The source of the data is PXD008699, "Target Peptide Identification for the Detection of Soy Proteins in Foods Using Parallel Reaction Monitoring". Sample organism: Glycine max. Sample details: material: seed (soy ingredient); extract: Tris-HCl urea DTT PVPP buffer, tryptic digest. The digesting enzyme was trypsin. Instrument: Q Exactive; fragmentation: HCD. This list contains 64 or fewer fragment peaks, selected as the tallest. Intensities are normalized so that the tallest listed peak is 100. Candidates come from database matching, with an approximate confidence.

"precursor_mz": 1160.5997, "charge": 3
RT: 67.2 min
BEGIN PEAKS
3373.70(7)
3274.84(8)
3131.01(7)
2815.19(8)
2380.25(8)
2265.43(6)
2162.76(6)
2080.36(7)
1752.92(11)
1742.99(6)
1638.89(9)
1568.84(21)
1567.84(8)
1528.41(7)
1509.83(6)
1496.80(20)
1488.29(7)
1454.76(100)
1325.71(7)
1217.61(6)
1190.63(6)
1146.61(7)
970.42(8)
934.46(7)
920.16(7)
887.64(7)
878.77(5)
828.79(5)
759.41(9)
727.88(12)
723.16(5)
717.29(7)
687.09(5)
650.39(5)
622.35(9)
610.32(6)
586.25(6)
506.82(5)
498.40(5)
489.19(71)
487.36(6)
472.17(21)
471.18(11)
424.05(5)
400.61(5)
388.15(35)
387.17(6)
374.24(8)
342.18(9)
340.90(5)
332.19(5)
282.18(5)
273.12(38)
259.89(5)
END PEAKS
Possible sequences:
  [Carbamidomethyl]-TNDTPMIGTLAGANSLLNALPEEVIQHTFNLK 40%
  another sequence or form 60%
Assigned peaks:
BEGIN PEAKS
3373.70(7) [?]
3274.84(8) [?]
3131.01(7) [?]
2815.19(8) [?]
2380.25(8) [?]
2265.43(6) [?]
2162.76(6) [?]
2080.36(7) [?]
1752.92(11) [y15]
1742.99(6) [?]
1638.89(9) [y14]
1568.84(21) [?]
1567.84(8) [y13]
1528.41(7) [?]
1509.83(6) [?]
1496.80(20) [?]
1488.29(7) [?]
1454.76(100) [y12]
1325.71(7) [y25^2]
1217.61(6) [?]
1190.63(6) [?]
1146.61(7) [?]
970.42(8) [b9-H2O]
934.46(7) [?]
920.16(7) [?]
887.64(7) [?]
878.77(5) [?]
828.79(5) [?]
759.41(9) [y6]
727.88(12) [y12^2]
723.16(5) [?]
717.29(7) [b6]
687.09(5) [?]
650.39(5) [?]
622.35(9) [y5]
610.32(6) [?]
586.25(6) [b5]
506.82(5) [?]
498.40(5) [?]
489.19(71) [b4]
487.36(6) [?]
472.17(21) [b4-NH3]
471.18(11) [b4-H2O]
424.05(5) [?]
400.61(5) [?]
388.15(35) [b3]
387.17(6) [?]
374.24(8) [y3]
342.18(9) [internal-PMI]
340.90(5) [?]
332.19(5) [?]
282.18(5) [internal-ALP]
273.12(38) [b2]
259.89(5) [?]
END PEAKS